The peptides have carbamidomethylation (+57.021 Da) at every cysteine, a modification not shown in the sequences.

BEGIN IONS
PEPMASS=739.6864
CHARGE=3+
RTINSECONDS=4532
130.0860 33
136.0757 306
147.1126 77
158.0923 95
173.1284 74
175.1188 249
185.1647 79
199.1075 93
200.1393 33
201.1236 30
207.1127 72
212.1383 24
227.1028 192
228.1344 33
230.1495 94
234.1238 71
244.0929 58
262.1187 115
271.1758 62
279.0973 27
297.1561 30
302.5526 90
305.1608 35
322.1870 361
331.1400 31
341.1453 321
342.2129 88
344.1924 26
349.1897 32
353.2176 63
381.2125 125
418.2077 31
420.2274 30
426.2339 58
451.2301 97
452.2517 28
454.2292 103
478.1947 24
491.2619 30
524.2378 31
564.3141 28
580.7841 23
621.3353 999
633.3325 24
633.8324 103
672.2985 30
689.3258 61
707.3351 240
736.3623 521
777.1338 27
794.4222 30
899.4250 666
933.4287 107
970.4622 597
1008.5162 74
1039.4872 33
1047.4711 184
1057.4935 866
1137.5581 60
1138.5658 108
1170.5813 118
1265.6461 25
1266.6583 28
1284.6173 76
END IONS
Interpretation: TKNFSEPENLSAYDGLEFR [very strong]
Monoisotopic mass: 2216.0386 Da
Precursor mass error: -0.5 ppm
Explained intensity: 83%
From protein: NAD(P)-binding domain-containing protein (KK1_042549, A0A151R149)
Protein positions: 319-337
Organism: Cajanus cajan
Precursor neutral mass: 2216.037 Da
Peak annotations:
621.3353,y5+
1057.4935,y9+
899.4250,y7+
970.4622,y8+
736.3623,y6+
322.1870,y2+
341.1453,PEN internal
136.0757,Imm-Y
175.1188,y1+
707.3351,b6+
227.1028,EP internal
1047.4711,b9+
1170.5813,y10+
262.1187,NF internal
933.4287,b8+
454.2292,PENL internal
451.2301,y3+
158.0923,y1-NH3+
230.1495,b2+
199.1075,EP-CO internal
1284.6173,y11+
173.1284,LS-CO internal
234.1238,NF-CO internal
689.3258,b6-H2O+
244.0929,EN internal
305.1608,y2-NH3+
1039.4872,y9-H2O+
228.1344,NL internal
200.1393,NL-CO internal
524.2378,b9++
491.2619,b4+
201.1236,LS internal
564.3141,y4+
279.0973,YD internal
344.1924,b3+
212.1383,b2-H2O+
478.1947,NFSE internal
580.7841,b10++

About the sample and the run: Sampled organism(s): Cajanus cajan. Protease for the digest: trypsin. The measurements were made on Q Exactive HF.